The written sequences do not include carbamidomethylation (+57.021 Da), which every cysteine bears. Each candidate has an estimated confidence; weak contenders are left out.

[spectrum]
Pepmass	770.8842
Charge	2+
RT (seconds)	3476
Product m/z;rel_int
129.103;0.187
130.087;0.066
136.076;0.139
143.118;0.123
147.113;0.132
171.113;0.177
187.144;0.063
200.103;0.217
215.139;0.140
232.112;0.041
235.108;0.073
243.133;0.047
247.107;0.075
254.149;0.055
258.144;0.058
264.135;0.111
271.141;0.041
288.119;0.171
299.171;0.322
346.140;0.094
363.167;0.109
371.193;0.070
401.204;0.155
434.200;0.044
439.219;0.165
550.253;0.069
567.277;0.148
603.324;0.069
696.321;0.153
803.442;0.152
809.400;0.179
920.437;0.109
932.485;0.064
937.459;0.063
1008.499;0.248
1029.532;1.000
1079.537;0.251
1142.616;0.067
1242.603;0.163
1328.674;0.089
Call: VAQYAAQLEQYEK, firm, 99%
Modified residues: none | Elemental formula: C69H105N17O23 | Precursor mass error: -2.0 ppm | Intensity explained: 61% | Bond coverage: 10 of 12 | Precursor neutral mass: 1539.754 Da
What each peak is:
ion	m/z
y1-H2O	129.10
y1-NH3	130.09
imm. Y	136.08
a2	143.12
y1	147.11
b2	171.11
internal AQ	200.10
internal LE-CO	215.14
internal YA	235.11
internal LE	243.13
y2-H2O	258.14
internal AAQ	271.14
b3	299.17
internal AQY	363.17
internal QLE	371.19
y3	439.22
y4-NH3	550.25
y4	567.28
y5	696.32
y6	809.40
y7-NH3	920.44
y7	937.46
y8	1008.50
y9	1079.54
y10	1242.60

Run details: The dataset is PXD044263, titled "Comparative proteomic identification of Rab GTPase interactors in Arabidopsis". The sample analysed here came from Arabidopsis thaliana. Proteolytic enzyme: trypsin. Measured on Q Exactive.